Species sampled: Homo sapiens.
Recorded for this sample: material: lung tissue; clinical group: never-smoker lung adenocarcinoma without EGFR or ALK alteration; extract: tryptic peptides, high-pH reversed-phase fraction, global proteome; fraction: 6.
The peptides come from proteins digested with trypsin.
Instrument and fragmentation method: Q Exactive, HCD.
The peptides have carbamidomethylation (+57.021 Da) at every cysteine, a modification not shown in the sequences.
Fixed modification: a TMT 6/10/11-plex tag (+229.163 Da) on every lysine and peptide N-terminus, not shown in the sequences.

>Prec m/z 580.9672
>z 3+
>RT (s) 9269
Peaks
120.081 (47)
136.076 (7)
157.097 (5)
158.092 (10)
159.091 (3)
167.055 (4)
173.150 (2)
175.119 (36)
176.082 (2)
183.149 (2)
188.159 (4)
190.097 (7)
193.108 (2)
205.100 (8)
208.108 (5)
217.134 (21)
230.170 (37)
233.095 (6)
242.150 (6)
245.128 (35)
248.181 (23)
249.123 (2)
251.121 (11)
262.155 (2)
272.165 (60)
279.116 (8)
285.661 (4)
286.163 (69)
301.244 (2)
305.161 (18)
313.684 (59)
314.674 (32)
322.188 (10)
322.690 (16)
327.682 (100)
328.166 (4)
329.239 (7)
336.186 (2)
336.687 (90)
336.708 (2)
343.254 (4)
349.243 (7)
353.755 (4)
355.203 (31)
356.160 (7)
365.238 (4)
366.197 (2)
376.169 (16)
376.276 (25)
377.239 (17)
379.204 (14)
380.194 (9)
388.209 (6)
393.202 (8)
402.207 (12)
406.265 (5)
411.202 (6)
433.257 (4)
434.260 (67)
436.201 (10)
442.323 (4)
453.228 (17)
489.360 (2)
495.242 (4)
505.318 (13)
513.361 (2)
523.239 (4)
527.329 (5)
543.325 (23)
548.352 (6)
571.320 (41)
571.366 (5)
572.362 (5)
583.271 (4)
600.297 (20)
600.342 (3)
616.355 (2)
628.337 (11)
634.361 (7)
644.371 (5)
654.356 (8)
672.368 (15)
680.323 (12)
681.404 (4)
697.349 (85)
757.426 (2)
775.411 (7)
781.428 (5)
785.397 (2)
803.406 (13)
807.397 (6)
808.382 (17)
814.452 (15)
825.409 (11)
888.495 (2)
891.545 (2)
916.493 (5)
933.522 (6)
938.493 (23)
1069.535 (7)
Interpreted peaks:
m/z 175.119: y1+
m/z 322.188: y2+
m/z 453.228: y3+
m/z 600.297: y4+
m/z 697.349: y5+
m/z 825.409: y6+
m/z 938.493: y7+
m/z 1069.535: y8+
m/z 377.239: b1+
m/z 434.260: b2+
m/z 571.320: b3+
m/z 286.163: b3++
m/z 672.368: b4+
m/z 336.687: b4++
m/z 803.406: b5+
m/z 402.207: b5++
m/z 916.493: b6+
m/z 158.092: y1-NH3+
m/z 305.161: y2-NH3+
m/z 436.201: y3-NH3+
m/z 583.271: y4-NH3+
m/z 680.323: y5-NH3+
m/z 808.382: y6-NH3+
m/z 654.356: b4-H2O+
m/z 327.682: b4-H2O++
m/z 785.397: b5-H2O+
m/z 393.202: b5-H2O++
m/z 349.243: a1+
m/z 406.265: a2+
m/z 543.325: a3+
m/z 644.371: a4+
m/z 775.411: a5+
m/z 888.495: a6+
m/z 205.100: int(TM-CO)
m/z 217.134: int(PF-CO)
m/z 233.095: int(TM)
m/z 242.150: int(LQ)
m/z 245.128: int(PF)
m/z 251.121: int(FM-CO)
m/z 279.116: int(FM)
m/z 376.169: int(PFM)
m/z 523.239: int(PFMF)
m/z 120.081: imm F
m/z 230.170: tag ion
Proposed sequence: FGHTMLQPFMFR [99%]
PTMs: only the fixed ones | Molecular formula: C79[13C]4H122N19[15N]O17S2 | Calculated mass: 1739.8843 Da | Error: -2.6 ppm | Intensity explained: 67% | Cleavages seen: 11 of 11 | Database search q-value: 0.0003 | Source protein: Eosinophil peroxidase (EPX, P11678) | Neutral mass: 1739.880 Da | Order not fixed by the main ion series: none